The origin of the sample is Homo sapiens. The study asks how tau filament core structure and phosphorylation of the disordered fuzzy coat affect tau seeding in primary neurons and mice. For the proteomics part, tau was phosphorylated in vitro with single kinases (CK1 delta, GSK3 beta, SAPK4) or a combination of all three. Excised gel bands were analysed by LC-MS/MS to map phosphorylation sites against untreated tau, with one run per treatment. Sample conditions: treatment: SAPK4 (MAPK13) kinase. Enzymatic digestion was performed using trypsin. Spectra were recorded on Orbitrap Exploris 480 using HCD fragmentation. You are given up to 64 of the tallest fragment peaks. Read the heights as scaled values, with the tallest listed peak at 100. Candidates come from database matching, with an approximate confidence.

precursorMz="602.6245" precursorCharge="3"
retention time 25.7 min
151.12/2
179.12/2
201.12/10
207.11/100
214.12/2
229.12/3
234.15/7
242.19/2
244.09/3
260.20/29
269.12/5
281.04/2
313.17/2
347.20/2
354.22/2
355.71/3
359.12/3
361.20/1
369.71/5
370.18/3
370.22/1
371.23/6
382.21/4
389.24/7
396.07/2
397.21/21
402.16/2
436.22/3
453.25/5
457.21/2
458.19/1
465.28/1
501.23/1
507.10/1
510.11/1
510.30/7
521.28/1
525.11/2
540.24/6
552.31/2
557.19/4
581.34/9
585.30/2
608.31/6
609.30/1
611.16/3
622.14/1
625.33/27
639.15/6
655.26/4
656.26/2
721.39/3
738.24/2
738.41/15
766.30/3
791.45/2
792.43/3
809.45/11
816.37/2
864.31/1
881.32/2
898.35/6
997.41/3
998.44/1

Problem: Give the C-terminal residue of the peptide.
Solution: Lysine [K].

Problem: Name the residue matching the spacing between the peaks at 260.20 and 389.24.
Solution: Here the gap is 129.04, a match for glutamate (E) with its residue mass of 129.04.

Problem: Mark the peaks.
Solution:
260.20 → y2
389.24 → y3
540.24 → y4
655.26 → y5
898.35 → y7
997.41 → y8
229.12 → b2
625.33 → b6
313.17 → b6(2+)
738.41 → b7
369.71 → b7(2+)
809.45 → b8
242.19 → y2-H2O
371.23 → y3-H2O
766.30 → y6-H2O
881.32 → y7-NH3
608.31 → b6-NH3
721.39 → b7-NH3
361.20 → b7-NH3(2+)
791.45 → b8-H2O
792.43 → b8-NH3
201.12 → a2
269.12 → internal PGN
359.12 → internal NED
382.21 → internal PGNL
396.07 → internal EDC(triox)
453.25 → internal PGNLA
458.19 → internal VNED
510.11 → internal NEDC(triox)
525.11 → internal EDC(triox)E
552.31 → internal PGNLAV

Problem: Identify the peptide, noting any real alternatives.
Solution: DLKPGNLAVNEDC(triox)ELK
Match probability: 90%
Lower-ranked matches: nothing close

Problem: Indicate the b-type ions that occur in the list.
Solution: b2, b6, b7 and b8.